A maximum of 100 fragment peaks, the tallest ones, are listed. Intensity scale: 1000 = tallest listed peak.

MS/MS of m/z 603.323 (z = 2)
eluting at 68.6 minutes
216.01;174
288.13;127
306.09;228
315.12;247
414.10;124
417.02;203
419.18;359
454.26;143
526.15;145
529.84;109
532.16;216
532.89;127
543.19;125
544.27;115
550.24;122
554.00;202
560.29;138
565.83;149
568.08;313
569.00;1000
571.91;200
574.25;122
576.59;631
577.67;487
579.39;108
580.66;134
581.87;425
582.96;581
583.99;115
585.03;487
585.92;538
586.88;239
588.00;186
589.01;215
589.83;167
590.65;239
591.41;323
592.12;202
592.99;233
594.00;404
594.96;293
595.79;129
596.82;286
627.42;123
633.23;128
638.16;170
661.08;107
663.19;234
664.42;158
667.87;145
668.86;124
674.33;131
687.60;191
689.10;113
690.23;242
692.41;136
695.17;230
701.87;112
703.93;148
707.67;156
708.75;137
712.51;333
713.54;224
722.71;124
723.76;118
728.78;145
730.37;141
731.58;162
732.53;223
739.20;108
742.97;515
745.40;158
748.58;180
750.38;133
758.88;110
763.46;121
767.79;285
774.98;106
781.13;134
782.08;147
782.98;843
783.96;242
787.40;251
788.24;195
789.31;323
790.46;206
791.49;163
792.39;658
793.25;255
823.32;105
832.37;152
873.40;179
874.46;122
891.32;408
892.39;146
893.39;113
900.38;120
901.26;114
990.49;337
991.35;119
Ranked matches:
* (cam)-SAVVEMLIMR | 0.65
Neutral mass: 1204.631 Da
Ions assigned:
306.09 → y(2)
419.18 → y(3)
792.39 → y(6)
891.32 → y(7)
990.49 → y(8)
216.01 → b(2)
315.12 → b(3)
414.10 → b(4)
543.19 → b(5)
674.33 → b(6)
787.40 → b(7)
900.38 → b(8)
288.13 → y(2)-H2O
873.40 → y(7)-H2O
594.00 → p-H2O^2
793.25 → y(6) M+1
874.46 → y(7)-H2O M+1
892.39 → y(7) M+1
991.35 → y(8) M+1

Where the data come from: Protease for the digest: trypsin. For these spectra the fragmentation method was CID. The fragment scans are low resolution (about ±0.5 m/z).